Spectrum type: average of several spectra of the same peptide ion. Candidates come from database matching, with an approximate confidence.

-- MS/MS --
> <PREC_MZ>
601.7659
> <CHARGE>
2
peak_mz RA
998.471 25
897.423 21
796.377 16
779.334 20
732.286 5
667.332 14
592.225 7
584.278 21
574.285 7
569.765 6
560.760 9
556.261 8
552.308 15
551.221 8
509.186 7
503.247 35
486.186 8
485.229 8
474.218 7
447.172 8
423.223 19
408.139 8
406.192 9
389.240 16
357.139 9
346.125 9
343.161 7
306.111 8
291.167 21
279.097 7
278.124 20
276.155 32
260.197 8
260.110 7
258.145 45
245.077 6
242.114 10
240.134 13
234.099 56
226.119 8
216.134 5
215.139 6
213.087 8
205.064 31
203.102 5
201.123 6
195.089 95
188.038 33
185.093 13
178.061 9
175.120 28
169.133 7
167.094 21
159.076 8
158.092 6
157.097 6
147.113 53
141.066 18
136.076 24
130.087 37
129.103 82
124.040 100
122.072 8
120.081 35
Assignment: GM(+15.99)TTEDYIEK
Chance of being right: 99%
Mods: oxidation on M2
Formula: C50H79N11O21S
Intensity explained: 41%
Bond coverage: 8 of 9
Residues whose order the peaks leave open: G1-M2
Fragment matches:
y1-H2O 129.103
y1 147.113
y2-H2O 258.145
y1-NH3 130.087
y2 276.155
b2 205.064
y8 998.471
imm Y 136.076
y7 897.423
b2-CH4SO 141.066
y6 796.377
y3 389.240
y4 552.308
y5 667.332
b3-CH4SO 242.114
int TED 346.125
int YIE 406.192
int EDY 408.139
b3 306.111
int TTED 447.172
int TEDY 509.186
b4-CH4SO 343.161
p-CH4SO++ 569.765

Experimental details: The sample analysed here came from Escherichia coli. Fragment ions were generated by HCD.